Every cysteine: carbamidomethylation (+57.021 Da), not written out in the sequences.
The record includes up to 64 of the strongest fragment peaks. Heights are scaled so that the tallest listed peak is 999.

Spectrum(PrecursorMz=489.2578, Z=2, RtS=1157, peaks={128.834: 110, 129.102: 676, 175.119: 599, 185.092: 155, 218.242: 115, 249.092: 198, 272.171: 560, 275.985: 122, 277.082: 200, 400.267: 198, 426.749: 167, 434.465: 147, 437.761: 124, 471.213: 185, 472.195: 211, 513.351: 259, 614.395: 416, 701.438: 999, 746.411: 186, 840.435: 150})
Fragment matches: y1 at 175.119, a2 at 249.092, y2 at 272.171, b2 at 277.082, y3 at 400.267, y4 at 513.351, y5 at 614.395, y6 at 701.438
Match: M(ox)ESTIKPR (confidence 99%)
PTMs: oxidation on M1 | Chemical formula: C40H72N12O14S | Theoretical neutral mass: 976.5012 Da | Error: -0.1 ppm | Share of listed intensity explained: 59% | Bond coverage: 6 of 7 | Protein match: MICOS complex subunit MIC25 (CHCHD6, Q9BRQ6) | Protein positions: 184-191 | Observed mass: 976.501 Da

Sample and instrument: This sample is of Homo sapiens origin. Conditions of this sample: run type: fraction series; material: kidney cortex biopsy, pooled; fraction: gel slice 18. Digestion of the proteins employed trypsin. Analysis was carried out on Q Exactive HF.